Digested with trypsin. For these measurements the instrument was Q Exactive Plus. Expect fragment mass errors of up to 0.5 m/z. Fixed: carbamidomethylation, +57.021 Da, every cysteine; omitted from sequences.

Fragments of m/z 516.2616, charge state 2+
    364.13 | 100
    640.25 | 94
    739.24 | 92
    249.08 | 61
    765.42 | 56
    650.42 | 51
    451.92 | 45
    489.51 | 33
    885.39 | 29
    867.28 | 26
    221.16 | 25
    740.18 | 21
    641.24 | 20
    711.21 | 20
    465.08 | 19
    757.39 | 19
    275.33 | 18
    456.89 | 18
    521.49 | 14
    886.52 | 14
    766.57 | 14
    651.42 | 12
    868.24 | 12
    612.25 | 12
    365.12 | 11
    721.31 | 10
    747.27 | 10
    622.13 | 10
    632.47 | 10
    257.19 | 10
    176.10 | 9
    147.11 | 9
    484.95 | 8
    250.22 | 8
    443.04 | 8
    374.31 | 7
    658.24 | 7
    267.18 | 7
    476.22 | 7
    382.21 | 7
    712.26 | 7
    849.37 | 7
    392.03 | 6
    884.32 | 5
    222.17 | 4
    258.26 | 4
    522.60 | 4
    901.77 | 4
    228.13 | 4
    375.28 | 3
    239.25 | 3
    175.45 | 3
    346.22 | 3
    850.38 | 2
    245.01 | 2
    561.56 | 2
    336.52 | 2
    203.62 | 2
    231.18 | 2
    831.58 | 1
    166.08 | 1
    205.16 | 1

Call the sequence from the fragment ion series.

The precursor ion at m/z 516.2616 carries charge 2+, so its neutral mass is 1030.509 Da.

The y ladder begins at 19.018 (water plus a proton) and is read from the C-terminus:
y1 147.11: +128.09 = K/Q
y2 275.33: +128.22 = K/Q
y3 374.31: +98.98 = V
y4 521.49: +147.18 = F
y5 650.42: +128.93 = E
y6 765.42: +115.00 = D
Mass difference, last y ion to MH+: 266.10 = possibly E + H

b ladder, read from the N-terminal end, beginning with a proton (1.007):
b2 267.18: +266.17 = possibly E + H
b3 382.21: +115.03 = D
b5 658.24: +276.03 = possibly E + F, or E + M(+15.99), or L/I + Y
b6 757.39: +99.15 = V
b7 885.39: +128.00 = K/Q
Going from the last b ion to the whole peptide (MH+ minus water): 128.12 = K/Q

From these steps alone: <gap 266.17>DEFV(K/Q)(K/Q).

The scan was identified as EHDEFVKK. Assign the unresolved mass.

The gap of 266.17 is EH, calculated 266.102.
Its calculated mass is 1030.508 Da, and the precursor gives 1030.509.

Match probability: 0.99
Annotated peaks:
y1 147.11
a2 239.25
b2-H2O 249.08
y2-H2O 257.19
b2 267.18
y2 275.33
b3-H2O 364.13
b3-H2O isotope 365.12
y3 374.31
b3 382.21
y7++ 451.92
y4 521.49
y4 isotope 522.60
y5-H2O 632.47
b5-H2O 640.25
b5-H2O isotope 641.24
y5 650.42
y5 isotope 651.42
b5 658.24
b6-H2O 739.24
b6-H2O isotope 740.18
b6 757.39
y6 765.42
y6 isotope 766.57
b7 885.39
b7 isotope 886.52